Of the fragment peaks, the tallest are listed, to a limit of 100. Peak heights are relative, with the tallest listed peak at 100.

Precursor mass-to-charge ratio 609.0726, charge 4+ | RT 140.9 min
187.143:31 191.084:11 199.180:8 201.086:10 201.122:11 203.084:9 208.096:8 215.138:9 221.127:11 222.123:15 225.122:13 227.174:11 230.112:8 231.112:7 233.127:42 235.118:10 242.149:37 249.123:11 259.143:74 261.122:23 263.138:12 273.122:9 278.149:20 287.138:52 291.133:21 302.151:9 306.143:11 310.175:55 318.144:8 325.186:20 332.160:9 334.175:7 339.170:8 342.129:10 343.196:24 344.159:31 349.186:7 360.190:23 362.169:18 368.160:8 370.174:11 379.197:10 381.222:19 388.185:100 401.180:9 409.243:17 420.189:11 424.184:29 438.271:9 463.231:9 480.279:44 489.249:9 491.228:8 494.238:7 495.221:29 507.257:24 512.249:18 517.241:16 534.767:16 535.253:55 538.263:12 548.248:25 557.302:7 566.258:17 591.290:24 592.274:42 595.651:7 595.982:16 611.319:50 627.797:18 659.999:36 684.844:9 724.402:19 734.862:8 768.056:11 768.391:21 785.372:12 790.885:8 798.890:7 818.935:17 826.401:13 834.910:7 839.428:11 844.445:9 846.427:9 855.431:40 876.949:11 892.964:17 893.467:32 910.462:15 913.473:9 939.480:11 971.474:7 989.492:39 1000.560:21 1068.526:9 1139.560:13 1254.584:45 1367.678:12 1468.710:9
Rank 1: IQTLPEDKRAEIEADIMAVYK (99%)
PTMs: none
Calculated mass: 2432.2621 Da
Precursor error: -0.3 ppm
Intensity explained: 26%
Bonds covered: 11 of 20
Peaks accounted for: y2 +YK = 310.175, y3 +V = 409.243, y4 +A = 480.279, y5 +M = 611.319, y6 +I = 724.402, y7 +D = 839.428, y8 +A = 910.462, y14^2 = 818.935, y17^2 +PED = 989.492, y17^3 = 659.999, b2 +IQ = 242.149, b3 +T = 343.196, b15^2 = 855.431, b2-NH3 = 225.122, b3-H2O = 325.186, b4-H2O = 438.271, b15-H2O^2 = 846.427, internal-MAV = 302.151, internal-AVY = 334.175, internal-PED = 342.129

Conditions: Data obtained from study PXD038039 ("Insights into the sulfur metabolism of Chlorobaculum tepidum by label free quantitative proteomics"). The sample is from Chlorobaculum tepidum TLS. Sample details: material: whole cell lysate; time: 40 hours post incubation. Protease for the digest: trypsin. Note that fragmentation was by HCD.